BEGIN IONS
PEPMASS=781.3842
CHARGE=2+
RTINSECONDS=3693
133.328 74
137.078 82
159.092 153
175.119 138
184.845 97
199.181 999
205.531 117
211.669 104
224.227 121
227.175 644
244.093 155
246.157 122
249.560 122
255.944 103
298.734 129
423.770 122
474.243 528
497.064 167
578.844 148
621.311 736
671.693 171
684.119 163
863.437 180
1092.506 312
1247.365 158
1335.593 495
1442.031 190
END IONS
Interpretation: LLAGDGGDEIFGGNAR (confidence 90%)
Modified residues: none | Molecular formula: C66H104N20O24 | Theoretical neutral mass: 1560.7532 Da | Precursor mass error: +0.4 ppm | Cleavages seen: 7 of 15 | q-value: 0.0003 | Organism: Candidatus Thiodictyon | Observed mass: 1560.754 Da | Order taken from the database: A3-D5, G6-D8, E9-I10, G12-N14
Ion assignments: 199.181 -> a2; 621.311 -> y6; 227.175 -> b2; 474.243 -> y5; 1335.593 -> y14; 1092.506 -> y11; 863.437 -> y8; 244.093 -> int(AGD); 175.119 -> y1; 246.157 -> y2

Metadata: In terms of species, the sample is from Candidatus Thiodictyon syntrophicum str. Cad16. Conditions of this sample: strain: Cad16T; genome: GCA_002813775.1; material: cells from in situ dialysis bag culture; medium: autotrophic Pfennig's medium II; setting: Lake Cadagno chemocline, in situ. Proteolysis was carried out with trypsin. Instrument: Q Exactive; fragmentation: HCD.